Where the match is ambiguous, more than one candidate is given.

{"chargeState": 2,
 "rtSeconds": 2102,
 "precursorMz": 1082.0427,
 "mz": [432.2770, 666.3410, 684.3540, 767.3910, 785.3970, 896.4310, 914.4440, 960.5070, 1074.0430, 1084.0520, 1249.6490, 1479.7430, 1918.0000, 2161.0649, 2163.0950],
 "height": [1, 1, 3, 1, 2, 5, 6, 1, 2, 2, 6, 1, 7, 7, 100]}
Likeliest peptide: SSAPVELTEPETEYVVTAIK
Estimated confidence: very likely
Error: -13.2 ppm | Explained intensity: 92% | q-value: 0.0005 | Taxon: Periconia digitata | Order not fixed by the main ion series: S1-A3, P4-L7, P10-V16, T17-K20
Fragment ions:
432.28  y(4)
666.34  b(7)-18
684.35  b(7)
767.39  b(8)-18
785.40  b(8)
896.43  b(9)-18
914.44  b(9)
1249.65  y(11)
1479.74  y(13)
1918.00  y(17)
2163.10  p

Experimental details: The sample originates from Periconia digitata. Conditions of this sample: strain: Y3 (CNCM I-4278); material: mycelium. The protease here was trypsin. MS/MS acquired on timsTOF Pro.